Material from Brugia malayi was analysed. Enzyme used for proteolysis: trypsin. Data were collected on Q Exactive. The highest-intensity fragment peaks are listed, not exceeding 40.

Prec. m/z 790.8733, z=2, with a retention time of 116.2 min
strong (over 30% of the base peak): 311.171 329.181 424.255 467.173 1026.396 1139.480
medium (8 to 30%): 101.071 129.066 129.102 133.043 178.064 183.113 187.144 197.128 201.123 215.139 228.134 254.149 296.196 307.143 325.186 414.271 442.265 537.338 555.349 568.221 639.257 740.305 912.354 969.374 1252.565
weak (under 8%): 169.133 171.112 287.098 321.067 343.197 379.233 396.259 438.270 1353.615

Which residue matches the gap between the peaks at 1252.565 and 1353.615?
The step is 101.050; threonine (T) has residue mass 101.048 and matches it.

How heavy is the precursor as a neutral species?
Computed: 1579.732 Da. Method: (m/z − 1.00728) × 2.

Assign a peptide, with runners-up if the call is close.
GAVTIIGGGDTATC(+57.02)C(+57.02)K, probability 99%

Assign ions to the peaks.
307.143	y2
467.173	y3
568.221	y4
639.257	y5
740.305	y6
912.354	y8
969.374	y9
1026.396	y10
1139.480	y11
1252.565	y12
1353.615	y13
129.066	b2
228.134	b3
329.181	b4
442.265	b5
555.349	b6
129.102	y1-H2O
311.171	b4-H2O
424.255	b5-H2O
537.338	b6-H2O
101.071	a2
414.271	a5
171.112	int. AV
183.113	int. VT-H2O
187.144	int. TI-CO
197.128	int. TI-H2O
201.123	int. VT
215.139	int. TI
287.098	int. GGGD
321.067	int. C(+57.02)C(+57.02)
133.043	immonium C(cam)

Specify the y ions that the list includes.
y2, y3, y4, y5, y6, y8, y9, y10, y11, y12 and y13.